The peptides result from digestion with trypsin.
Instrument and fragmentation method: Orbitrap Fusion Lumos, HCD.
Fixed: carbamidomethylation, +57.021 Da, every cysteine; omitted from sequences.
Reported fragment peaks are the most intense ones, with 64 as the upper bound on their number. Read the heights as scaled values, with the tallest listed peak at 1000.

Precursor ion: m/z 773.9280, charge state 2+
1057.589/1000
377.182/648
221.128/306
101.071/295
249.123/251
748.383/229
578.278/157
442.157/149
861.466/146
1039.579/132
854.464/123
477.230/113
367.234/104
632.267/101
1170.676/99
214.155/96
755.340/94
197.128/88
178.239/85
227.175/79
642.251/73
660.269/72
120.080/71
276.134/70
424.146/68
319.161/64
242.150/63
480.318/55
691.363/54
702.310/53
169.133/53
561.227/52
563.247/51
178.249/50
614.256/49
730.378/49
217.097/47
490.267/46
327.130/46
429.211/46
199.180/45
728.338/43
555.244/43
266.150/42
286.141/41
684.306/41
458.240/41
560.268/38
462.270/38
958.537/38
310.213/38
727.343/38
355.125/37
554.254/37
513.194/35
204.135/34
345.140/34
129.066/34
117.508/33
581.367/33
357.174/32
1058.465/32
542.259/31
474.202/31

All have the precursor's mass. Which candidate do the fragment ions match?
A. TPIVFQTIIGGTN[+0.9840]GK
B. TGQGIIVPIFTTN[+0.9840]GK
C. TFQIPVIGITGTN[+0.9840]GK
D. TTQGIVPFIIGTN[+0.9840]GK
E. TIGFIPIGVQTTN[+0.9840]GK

Selected: C, TFQIPVIGITGTN[+0.9840]GK.

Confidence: very high, 98%
Ions assigned: 1057.589 is y11, 377.182 is b3, 221.128 is a2, 101.071 is imm Q, 249.123 is b2, 748.383 is y8, 578.278 is y6, 861.466 is y9, 1039.579 is y11-H2O, 477.230 is y5, 367.234 is int PVIG, 1170.676 is y12, 214.155 is int QI-CO, 197.128 is int PV, 120.080 is imm F, 276.134 is int FQ, 319.161 is y3, 242.150 is int QI, 480.318 is int PVIGI, 691.363 is y7, 169.133 is int PV-CO, 730.378 is y8-H2O, 490.267 is b4, 560.268 is y6-H2O, 462.270 is a4, 310.213 is int IPV, 204.135 is y2, 581.367 is int PVIGIT